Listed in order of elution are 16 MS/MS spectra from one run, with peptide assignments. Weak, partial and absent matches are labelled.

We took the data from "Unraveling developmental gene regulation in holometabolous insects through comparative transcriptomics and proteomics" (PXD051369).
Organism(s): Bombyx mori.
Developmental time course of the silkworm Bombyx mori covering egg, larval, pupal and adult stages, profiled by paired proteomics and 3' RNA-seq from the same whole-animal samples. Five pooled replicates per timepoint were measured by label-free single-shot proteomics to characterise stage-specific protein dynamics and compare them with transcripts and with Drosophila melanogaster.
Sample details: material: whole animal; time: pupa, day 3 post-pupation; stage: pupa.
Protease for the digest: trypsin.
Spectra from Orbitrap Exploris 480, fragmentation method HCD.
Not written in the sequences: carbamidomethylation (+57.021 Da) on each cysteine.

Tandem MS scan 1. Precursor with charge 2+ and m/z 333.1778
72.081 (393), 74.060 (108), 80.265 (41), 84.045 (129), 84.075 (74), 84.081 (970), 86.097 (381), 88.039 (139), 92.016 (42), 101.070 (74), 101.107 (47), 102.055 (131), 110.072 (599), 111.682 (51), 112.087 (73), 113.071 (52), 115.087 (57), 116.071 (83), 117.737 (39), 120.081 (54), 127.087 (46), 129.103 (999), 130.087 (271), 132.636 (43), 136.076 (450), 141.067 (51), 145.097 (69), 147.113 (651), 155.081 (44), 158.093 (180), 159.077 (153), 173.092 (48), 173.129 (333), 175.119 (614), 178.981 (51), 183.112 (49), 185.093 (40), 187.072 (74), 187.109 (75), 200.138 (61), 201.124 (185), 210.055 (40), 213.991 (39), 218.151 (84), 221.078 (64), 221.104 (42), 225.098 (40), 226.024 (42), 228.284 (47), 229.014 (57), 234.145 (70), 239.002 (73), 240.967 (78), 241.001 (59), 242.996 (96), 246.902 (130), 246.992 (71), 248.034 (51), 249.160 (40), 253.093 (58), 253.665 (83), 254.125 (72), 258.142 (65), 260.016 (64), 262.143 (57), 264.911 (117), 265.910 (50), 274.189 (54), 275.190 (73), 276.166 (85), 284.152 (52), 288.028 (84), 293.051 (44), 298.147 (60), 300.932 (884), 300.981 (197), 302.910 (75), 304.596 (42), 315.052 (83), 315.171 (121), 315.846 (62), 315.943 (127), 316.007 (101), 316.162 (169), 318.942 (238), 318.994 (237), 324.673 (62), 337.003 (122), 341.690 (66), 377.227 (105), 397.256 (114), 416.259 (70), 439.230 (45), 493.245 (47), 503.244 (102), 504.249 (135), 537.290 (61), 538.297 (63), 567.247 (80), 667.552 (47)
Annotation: no ion series assigned
Candidate: unidentified

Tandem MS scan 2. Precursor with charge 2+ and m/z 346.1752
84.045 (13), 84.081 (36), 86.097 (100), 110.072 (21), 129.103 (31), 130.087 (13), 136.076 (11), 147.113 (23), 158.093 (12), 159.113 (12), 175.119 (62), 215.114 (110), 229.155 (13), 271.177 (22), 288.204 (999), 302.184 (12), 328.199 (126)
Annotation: no ion series assigned
Candidate: unknown

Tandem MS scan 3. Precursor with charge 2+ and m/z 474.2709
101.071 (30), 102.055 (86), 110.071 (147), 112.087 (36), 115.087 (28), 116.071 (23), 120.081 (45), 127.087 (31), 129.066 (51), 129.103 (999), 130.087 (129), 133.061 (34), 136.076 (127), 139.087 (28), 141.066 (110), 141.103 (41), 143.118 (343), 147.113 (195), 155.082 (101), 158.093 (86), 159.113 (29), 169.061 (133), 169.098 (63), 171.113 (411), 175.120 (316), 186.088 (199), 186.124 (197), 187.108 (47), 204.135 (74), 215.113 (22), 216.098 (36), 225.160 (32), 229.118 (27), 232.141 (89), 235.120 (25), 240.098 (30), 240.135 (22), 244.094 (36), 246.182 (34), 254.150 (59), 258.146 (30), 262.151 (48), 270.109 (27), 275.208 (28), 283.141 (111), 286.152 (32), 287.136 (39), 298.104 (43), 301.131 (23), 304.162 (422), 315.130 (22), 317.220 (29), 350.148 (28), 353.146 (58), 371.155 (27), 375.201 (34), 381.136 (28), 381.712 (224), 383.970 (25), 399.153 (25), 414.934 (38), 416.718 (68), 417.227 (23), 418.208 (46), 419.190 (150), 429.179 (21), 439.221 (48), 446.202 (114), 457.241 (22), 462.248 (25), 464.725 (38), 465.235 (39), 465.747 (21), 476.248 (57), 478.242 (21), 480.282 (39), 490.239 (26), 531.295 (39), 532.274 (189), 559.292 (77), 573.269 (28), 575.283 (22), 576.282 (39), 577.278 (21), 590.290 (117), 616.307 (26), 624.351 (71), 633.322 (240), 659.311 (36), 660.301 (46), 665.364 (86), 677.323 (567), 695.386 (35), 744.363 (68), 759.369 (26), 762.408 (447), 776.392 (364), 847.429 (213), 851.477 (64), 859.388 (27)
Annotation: 147.11 y1, 204.14 y2, 317.22 y3, 480.28 y4, 665.36 y6, 762.41 y7, 381.71 y7^2, 186.12 b2, 129.10 y1-H2O, 130.09 y1-NH3, 187.11 y2-NH3, 169.10 b2-NH3, 101.07 immonium Q, 136.08 immonium Y
Candidate: GKPGQYIGK
How sure: 0.90
Next best: none close
Another precursor seems to contribute: VAVSNTAER/2 at m/z 473.75, with 171.11 b2, 175.12 y1, 304.16 y2, 375.20 y3, 476.25 y4, 590.29 y5, 677.32 y6, 776.39 y7, 847.43 y8

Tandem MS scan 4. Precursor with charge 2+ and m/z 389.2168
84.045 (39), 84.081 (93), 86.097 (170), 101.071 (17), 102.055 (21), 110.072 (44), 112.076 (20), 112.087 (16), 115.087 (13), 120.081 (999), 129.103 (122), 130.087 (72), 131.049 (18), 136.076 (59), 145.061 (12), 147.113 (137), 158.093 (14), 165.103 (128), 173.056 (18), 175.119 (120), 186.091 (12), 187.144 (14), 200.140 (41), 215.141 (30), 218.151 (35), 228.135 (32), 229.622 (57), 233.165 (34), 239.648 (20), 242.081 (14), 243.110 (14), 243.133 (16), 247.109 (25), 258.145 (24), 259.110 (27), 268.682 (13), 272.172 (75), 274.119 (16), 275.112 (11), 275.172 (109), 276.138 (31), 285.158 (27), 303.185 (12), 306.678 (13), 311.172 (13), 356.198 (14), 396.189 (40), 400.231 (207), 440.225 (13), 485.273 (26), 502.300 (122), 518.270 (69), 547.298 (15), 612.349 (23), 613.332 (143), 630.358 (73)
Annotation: 147.11 y1, 218.15 y2, 275.17 y3, 502.30 y5, 630.36 y6, 276.14 b2, 129.10 y1-H2O, 130.09 y1-NH3, 200.14 y2-H2O, 258.15 y3-NH3, 485.27 y5-NH3, 613.33 y6-NH3, 259.11 b2-NH3, 228.14 internal-NI, 243.11 internal-QN, 285.16 internal-NIG, 84.05 immonium Q-NH3, 84.08 immonium K-NH3, 86.10 immonium L/I, 101.07 immonium Q, 120.08 immonium F
Candidate: FQNIGAK
How sure: 0.80
Next best: none close

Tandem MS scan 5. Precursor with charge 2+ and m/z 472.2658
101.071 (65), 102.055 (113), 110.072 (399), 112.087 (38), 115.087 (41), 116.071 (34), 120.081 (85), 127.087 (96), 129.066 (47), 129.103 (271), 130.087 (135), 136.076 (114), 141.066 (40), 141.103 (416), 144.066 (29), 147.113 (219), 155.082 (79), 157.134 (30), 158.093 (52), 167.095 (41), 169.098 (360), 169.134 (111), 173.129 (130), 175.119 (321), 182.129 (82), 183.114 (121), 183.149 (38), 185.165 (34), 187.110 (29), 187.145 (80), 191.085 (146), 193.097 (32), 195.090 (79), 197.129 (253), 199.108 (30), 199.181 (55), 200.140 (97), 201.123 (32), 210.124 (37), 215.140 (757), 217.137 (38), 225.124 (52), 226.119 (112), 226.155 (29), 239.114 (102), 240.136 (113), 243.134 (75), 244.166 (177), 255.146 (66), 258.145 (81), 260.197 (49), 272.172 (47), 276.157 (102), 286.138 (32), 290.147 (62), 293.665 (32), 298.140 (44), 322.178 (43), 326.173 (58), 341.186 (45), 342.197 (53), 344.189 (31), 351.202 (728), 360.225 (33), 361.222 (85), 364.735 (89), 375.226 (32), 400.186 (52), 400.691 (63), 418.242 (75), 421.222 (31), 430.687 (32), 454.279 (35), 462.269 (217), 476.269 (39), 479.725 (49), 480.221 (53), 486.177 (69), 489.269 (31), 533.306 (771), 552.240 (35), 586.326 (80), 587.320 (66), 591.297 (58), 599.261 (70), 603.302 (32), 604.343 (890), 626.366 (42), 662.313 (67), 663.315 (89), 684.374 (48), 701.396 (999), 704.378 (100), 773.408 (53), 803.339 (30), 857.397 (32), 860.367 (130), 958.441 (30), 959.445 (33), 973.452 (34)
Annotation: 175.12 y1, 361.22 y3, 462.27 y4, 533.31 y5, 604.34 y6, 701.40 y7, 351.20 y7^2, 243.13 b2, 158.09 y1-NH3, 587.32 y6-NH3, 684.37 y7-NH3, 342.20 y7-H2O^2, 225.12 b2-H2O, 322.18 b3-H2O, 102.06 a1, 215.14 a2, 141.10 internal-PA-CO, 169.10 internal-PA, 187.11 internal-SV, 240.14 internal-PAA, 341.19 internal-PAAT, 112.09 immonium R-NH3
Candidate: ELPAATSVR
How sure: 0.95
Next best: none close

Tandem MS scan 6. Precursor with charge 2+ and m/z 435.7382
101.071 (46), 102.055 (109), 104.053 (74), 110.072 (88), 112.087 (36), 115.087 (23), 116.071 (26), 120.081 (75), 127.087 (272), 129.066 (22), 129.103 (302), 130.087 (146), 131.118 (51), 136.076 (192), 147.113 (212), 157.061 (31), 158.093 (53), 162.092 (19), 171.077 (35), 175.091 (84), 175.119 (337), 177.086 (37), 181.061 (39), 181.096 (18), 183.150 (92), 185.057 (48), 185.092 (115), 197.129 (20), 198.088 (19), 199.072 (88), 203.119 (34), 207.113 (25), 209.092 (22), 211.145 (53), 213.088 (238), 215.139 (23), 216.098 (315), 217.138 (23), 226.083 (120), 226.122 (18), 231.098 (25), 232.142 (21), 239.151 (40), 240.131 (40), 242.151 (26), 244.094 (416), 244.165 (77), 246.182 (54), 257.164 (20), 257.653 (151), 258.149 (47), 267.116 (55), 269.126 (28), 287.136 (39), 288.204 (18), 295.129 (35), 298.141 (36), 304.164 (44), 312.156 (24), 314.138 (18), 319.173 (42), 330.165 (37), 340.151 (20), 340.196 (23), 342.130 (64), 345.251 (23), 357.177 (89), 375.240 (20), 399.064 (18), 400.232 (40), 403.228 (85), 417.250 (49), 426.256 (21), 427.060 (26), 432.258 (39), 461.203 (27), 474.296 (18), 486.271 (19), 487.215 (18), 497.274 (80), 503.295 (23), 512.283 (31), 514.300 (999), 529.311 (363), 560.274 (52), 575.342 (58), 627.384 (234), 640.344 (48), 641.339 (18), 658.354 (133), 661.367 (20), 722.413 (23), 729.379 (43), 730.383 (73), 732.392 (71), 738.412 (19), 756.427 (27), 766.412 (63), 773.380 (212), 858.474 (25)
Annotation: 175.12 y1, 304.16 y2, 417.25 y3, 514.30 y4, 257.65 y4^2, 627.38 y5, 756.43 y6, 244.09 b2, 357.18 b3, 158.09 y1-NH3, 287.14 y2-NH3, 497.27 y4-NH3, 738.41 y6-H2O, 226.08 b2-H2O, 340.15 b3-NH3, 216.10 a2, 102.06 immonium E, 112.09 immonium R-NH3
Candidate: NEIPIER
How sure: 0.95
Next best: none close

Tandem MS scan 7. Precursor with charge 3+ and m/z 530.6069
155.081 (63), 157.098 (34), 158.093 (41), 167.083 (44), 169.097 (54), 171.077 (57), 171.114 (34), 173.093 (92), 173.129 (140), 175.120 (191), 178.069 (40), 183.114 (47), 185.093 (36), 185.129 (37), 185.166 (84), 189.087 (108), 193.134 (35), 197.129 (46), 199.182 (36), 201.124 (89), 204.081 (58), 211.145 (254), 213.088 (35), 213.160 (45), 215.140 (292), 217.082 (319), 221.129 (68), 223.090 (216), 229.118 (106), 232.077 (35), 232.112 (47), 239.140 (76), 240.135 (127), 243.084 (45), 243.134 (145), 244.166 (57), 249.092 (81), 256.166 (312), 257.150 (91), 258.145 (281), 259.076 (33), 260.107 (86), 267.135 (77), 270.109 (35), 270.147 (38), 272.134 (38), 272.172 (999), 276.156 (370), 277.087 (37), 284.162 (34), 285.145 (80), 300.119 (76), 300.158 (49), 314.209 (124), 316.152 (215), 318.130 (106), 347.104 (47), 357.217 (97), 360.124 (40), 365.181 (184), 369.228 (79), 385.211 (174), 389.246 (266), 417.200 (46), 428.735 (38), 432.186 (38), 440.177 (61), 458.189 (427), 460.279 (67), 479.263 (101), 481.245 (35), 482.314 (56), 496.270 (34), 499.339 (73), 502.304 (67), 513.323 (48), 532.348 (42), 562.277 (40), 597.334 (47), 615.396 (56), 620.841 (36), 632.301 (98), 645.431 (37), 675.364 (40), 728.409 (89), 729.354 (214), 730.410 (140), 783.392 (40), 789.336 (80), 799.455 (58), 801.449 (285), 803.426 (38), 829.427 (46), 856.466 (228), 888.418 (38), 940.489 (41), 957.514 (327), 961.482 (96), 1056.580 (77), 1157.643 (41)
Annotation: no ion series assigned
Candidate: no peptide assigned

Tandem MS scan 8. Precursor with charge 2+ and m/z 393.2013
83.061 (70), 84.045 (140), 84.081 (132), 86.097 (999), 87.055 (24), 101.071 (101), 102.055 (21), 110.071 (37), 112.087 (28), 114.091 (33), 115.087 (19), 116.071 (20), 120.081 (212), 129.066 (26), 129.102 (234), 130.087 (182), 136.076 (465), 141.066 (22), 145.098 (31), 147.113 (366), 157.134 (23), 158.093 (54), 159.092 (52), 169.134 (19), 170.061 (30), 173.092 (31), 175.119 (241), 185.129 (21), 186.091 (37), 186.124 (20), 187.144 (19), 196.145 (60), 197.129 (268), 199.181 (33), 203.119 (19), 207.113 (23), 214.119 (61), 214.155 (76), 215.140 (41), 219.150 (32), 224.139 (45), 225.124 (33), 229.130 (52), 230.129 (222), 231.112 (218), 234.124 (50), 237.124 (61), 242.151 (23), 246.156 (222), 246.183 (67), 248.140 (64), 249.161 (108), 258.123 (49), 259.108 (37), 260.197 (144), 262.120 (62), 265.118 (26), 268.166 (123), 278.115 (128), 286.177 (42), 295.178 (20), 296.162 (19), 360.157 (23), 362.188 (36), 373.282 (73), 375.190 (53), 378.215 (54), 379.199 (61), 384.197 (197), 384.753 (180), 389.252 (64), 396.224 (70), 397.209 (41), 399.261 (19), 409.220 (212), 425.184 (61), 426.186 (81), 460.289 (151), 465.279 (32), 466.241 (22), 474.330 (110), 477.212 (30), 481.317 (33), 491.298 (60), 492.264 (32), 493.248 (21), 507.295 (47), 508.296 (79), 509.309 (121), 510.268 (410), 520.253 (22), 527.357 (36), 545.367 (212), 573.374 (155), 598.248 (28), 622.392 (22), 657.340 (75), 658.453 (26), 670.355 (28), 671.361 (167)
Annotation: no ion series assigned
Candidate: unidentified

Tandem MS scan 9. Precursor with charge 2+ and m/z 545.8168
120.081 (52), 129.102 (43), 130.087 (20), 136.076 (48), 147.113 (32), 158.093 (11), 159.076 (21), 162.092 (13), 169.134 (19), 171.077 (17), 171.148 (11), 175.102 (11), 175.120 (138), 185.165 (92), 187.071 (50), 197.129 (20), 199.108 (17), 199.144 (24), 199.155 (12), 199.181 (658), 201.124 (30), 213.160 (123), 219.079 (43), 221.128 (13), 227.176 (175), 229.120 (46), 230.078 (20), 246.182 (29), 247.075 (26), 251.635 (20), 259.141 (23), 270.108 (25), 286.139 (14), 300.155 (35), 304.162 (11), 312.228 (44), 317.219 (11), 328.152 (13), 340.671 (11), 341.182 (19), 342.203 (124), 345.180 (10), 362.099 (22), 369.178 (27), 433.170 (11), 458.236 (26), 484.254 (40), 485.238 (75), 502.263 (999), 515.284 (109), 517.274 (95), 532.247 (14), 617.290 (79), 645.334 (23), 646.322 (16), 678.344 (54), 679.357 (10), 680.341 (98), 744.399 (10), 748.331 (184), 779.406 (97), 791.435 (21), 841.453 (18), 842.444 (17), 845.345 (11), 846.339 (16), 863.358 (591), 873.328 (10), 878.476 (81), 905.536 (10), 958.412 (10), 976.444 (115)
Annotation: 175.12 y1, 517.27 y5, 259.14 y5^2, 680.34 y6, 340.67 y6^2, 779.41 y7, 878.48 y8, 213.16 b2, 312.23 b3, 158.09 y1-NH3, 185.17 a2, 136.08 immonium Y
Candidate: VLVVYPASSR
How sure: 0.70
Next best: none close
Another precursor seems to contribute: LLDMDPTER/2 at m/z 545.27, with 227.18 b2, 304.16 y2, 342.20 b3, 502.26 y4, 617.29 y5, 748.33 y6, 863.36 y7, 976.44 y8

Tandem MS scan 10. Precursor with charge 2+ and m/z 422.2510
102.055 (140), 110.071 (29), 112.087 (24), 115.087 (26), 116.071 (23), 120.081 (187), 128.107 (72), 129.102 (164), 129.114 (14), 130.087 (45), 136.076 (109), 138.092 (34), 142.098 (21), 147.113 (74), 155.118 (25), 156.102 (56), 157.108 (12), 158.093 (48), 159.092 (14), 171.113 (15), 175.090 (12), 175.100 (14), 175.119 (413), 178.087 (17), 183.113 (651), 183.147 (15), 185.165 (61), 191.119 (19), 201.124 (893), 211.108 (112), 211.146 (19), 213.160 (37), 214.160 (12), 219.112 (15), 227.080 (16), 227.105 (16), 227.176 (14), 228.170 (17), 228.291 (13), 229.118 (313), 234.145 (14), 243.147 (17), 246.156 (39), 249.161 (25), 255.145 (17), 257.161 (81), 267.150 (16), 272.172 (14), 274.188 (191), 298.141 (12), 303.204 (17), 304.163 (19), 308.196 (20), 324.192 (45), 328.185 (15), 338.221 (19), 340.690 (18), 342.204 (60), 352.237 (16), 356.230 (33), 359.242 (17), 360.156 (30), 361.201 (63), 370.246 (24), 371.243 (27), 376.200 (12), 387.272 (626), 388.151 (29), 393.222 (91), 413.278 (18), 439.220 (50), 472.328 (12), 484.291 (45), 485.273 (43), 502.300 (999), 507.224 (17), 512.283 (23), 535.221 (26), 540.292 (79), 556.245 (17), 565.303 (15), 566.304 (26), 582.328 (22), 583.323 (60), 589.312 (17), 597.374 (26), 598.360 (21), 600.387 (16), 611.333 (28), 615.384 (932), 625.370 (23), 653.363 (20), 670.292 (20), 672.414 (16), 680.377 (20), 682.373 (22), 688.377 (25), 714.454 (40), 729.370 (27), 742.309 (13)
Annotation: 175.12 y1, 274.19 y2, 387.27 y3, 502.30 y4, 615.38 y5, 308.20 y5^2, 714.45 y6, 229.12 b2, 342.20 b3, 157.11 y1-H2O, 158.09 y1-NH3, 257.16 y2-NH3, 370.25 y3-NH3, 484.29 y4-H2O, 485.27 y4-NH3, 597.37 y5-H2O, 598.36 y5-NH3, 211.11 b2-H2O, 324.19 b3-H2O, 439.22 b4-H2O, 102.06 a1, 201.12 a2, 185.17 internal-VL-CO, 213.16 internal-VL, 328.19 internal-VLD, 112.09 immonium R-NH3, 129.11 immonium R
Candidate: EVLDLVR
How sure: 0.95
Next best: none close

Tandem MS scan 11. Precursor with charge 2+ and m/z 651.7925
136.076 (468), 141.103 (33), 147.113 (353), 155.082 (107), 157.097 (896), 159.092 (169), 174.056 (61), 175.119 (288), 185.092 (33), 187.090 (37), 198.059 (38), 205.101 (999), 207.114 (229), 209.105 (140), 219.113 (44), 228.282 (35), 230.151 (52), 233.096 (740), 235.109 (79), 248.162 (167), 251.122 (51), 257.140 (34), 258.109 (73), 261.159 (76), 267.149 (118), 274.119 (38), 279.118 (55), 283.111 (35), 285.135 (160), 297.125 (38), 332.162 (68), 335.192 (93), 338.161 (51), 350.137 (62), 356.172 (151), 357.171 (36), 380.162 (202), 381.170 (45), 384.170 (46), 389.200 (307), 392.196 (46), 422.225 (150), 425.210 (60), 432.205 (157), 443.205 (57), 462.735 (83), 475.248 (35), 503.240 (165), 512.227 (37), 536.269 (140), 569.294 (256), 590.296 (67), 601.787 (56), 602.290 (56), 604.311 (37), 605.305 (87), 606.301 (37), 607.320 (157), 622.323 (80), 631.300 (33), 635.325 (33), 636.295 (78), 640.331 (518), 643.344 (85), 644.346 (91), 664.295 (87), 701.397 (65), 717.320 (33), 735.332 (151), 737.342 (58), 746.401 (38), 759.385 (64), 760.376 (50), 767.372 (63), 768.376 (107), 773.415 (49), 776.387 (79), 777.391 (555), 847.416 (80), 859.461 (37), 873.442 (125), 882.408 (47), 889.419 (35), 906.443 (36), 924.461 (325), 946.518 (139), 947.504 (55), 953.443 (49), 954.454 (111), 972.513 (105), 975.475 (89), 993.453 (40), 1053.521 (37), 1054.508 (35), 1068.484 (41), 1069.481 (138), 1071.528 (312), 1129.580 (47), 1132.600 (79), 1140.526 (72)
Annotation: no ion series assigned
Candidate: unassigned

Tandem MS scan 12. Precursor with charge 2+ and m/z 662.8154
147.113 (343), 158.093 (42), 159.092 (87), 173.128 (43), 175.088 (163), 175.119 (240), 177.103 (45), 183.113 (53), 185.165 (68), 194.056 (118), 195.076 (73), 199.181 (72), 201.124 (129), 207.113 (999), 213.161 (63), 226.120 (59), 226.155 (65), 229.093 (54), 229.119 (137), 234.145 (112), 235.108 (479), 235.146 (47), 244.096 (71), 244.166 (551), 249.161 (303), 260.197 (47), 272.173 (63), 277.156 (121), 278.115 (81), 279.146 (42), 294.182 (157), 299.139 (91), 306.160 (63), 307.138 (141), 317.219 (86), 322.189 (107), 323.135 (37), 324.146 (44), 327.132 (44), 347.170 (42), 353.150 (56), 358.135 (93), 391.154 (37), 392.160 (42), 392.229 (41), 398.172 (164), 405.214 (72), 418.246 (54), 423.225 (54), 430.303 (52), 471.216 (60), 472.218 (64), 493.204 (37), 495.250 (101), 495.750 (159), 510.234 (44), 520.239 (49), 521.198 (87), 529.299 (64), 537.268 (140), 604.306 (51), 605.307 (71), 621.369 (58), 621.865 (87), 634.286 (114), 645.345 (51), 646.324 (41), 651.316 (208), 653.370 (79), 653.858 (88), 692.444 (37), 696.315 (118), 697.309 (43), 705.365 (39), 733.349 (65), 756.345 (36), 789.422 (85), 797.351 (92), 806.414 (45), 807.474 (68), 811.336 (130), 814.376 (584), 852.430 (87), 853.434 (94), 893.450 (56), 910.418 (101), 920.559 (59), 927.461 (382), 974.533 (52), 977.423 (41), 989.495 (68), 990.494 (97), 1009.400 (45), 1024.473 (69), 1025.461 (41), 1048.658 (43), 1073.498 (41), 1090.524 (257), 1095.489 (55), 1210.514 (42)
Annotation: no ion series assigned
Candidate: none found
Part of the spectrum fits: LDANVDWYGDR/2 at m/z 662.30, with 175.12 y1, 229.12 b2, 347.17 y3, 510.23 y4, 696.32 y5, 811.34 y6, 814.38 b7, 1095.49 y9, 1210.51 y10

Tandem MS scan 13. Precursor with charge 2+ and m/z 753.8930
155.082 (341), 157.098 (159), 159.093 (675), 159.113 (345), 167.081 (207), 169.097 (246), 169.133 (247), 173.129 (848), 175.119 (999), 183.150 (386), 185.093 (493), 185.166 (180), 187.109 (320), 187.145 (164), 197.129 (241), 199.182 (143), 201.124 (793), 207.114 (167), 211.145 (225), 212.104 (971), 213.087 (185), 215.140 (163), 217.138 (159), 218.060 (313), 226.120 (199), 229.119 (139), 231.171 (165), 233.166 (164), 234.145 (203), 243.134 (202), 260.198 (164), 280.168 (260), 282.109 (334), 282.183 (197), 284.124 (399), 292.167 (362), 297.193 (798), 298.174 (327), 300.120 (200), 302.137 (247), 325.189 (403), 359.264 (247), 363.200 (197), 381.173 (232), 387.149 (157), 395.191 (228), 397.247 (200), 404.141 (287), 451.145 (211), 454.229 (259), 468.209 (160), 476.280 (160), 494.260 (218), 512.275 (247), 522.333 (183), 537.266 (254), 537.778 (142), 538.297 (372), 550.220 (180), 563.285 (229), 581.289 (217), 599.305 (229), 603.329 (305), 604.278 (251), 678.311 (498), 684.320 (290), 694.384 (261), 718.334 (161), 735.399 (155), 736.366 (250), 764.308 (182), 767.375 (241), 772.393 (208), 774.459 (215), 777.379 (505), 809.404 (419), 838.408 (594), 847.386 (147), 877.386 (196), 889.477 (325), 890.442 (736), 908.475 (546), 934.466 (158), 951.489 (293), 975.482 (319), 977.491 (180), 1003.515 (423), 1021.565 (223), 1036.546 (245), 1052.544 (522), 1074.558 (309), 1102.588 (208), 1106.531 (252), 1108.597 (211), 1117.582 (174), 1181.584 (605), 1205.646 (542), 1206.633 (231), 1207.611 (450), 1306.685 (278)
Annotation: 231.17 y2, 359.26 y3, 522.33 y4, 694.38 y6, 809.40 y7, 908.48 y8, 1021.57 y9, 1108.60 y10, 1205.65 y11, 603.33 y11^2, 187.11 b2, 302.14 b3, 599.31 b6, 169.10 b2-H2O, 284.12 b3-H2O, 381.17 b4-H2O, 468.21 b5-H2O, 581.29 b6-H2O, 159.11 a2
Candidate: VSDPSIVDGDYKVL
How sure: 0.90
Next best: none close
Another precursor seems to contribute: TVVGNFDANLISTR/2 at m/z 753.90, with 175.12 y1, 201.12 b2, 363.20 y3, 889.48 y8, 1036.55 y9, 1207.61 y11, 1306.69 y12

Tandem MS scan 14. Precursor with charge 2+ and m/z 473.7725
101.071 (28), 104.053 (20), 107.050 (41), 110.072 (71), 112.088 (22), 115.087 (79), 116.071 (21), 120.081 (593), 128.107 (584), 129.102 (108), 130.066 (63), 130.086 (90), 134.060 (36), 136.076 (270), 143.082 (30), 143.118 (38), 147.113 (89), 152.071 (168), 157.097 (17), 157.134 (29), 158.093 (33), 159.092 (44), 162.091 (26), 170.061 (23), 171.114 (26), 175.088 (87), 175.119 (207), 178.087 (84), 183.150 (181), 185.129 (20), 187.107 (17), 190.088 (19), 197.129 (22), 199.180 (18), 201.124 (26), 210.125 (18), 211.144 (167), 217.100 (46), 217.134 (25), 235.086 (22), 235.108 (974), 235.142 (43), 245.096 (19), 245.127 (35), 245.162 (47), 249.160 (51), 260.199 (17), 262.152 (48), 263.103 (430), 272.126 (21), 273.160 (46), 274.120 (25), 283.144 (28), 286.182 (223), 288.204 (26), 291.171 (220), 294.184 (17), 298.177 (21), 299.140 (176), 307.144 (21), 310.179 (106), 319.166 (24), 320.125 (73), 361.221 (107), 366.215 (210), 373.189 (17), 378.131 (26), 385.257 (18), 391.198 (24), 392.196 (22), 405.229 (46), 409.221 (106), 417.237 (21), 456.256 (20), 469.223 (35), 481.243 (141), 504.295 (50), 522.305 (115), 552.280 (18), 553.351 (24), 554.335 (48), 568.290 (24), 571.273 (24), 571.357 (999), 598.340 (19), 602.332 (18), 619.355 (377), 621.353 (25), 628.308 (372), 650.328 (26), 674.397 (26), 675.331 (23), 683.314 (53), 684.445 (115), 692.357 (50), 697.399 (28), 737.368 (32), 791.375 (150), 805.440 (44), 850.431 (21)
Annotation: 175.12 y1, 262.15 y2, 361.22 y3, 571.36 y5, 286.18 y5^2, 684.45 y6, 263.10 b2, 158.09 y1-NH3, 245.13 y2-NH3, 553.35 y5-H2O, 554.34 y5-NH3, 245.10 b2-H2O, 235.11 a2, 112.09 immonium R-NH3, 120.08 immonium F
Candidate: DFLPLVSR
How sure: 0.60
Next best: none close

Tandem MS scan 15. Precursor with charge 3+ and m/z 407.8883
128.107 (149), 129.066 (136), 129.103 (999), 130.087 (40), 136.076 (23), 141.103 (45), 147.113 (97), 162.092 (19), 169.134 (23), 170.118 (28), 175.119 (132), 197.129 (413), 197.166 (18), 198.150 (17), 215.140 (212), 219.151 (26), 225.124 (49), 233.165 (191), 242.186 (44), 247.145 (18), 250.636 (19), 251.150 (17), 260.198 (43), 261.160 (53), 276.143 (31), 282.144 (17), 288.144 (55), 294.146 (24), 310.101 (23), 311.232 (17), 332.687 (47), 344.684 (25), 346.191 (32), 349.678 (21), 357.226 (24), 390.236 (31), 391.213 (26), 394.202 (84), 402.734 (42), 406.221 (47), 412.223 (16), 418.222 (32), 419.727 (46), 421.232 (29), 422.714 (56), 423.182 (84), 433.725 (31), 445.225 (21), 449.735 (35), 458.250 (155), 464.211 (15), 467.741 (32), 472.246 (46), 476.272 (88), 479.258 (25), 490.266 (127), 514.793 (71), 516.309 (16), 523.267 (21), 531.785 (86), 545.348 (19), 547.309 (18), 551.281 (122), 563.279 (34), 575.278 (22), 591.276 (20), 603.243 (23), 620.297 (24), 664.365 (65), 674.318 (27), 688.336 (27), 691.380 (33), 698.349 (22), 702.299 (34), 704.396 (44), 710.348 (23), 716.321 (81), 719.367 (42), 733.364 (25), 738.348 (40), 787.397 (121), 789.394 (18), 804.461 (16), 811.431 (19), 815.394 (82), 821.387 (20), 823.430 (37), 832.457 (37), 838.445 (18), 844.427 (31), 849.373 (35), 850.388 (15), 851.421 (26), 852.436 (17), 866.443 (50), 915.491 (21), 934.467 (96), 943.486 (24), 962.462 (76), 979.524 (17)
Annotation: no ion series assigned
Candidate: no reliable match

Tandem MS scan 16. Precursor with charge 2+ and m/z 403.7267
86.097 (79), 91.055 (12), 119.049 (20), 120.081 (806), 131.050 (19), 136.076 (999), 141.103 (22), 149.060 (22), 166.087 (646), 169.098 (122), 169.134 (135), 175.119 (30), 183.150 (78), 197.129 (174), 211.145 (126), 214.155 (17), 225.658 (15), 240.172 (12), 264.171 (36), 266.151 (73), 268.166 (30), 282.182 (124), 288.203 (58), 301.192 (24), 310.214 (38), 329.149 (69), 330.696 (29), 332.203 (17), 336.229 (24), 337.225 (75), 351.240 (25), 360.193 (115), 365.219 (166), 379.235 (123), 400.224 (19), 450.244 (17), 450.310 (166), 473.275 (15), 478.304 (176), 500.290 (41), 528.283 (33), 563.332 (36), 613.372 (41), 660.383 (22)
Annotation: 166.09 y1, 329.15 y2, 211.15 b2, 282.18 b3, 379.24 b4, 478.30 b5, 264.17 b3-H2O, 183.15 a2, 351.24 a4, 450.31 a5, 141.10 internal-PA-CO, 169.10 internal-PA, 169.13 internal-PV-CO, 197.13 internal-PV, 266.15 internal-PAP, 268.17 internal-APV, 360.19 internal-PVY, 365.22 internal-PAPV, 528.28 internal-PAPVY, 86.10 immonium L/I, 120.08 immonium F, 136.08 immonium Y
Candidate: LPAPVYF
How sure: 0.55
Next best: none close